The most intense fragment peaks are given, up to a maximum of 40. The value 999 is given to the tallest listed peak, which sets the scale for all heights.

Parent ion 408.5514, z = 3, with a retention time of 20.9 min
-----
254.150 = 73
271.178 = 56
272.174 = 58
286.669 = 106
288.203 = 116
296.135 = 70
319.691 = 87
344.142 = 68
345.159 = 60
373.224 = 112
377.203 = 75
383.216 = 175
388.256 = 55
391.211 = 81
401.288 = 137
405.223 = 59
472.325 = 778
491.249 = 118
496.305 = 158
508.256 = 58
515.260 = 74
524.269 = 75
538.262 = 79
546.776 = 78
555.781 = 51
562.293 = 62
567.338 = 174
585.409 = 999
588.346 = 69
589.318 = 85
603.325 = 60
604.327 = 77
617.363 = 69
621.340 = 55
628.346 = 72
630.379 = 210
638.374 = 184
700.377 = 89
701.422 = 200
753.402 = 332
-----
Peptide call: LEDLDAALHAR - 0.99
Modified residues: none | Elemental formula: C52H86N16O18 | Monoisotopic mass: 1222.6306 Da | Share of listed intensity explained: 23% | Backbone bonds with an ion: 6 of 10 | Protein match: 3-dehydroquinate dehydratase (MXAN_1400, Q1DCG6) | Residues: 25-35 | Precursor neutral mass: 1222.632 Da
Peak assignments: 383.216 is y3 | 496.305 is y4 | 567.338 is y5 | 638.374 is y6 | 319.691 is y6^2 | 753.402 is y7 | 377.203 is y7^2 | 555.781 is y10^2 | 546.776 is y10-18^2

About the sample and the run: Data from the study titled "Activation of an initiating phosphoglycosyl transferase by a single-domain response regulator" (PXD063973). Source organism: Myxococcus xanthus DK 1622. Protein digestion was performed with trypsin. Mass spectrometer Orbitrap Exploris 480, fragmentation HCD.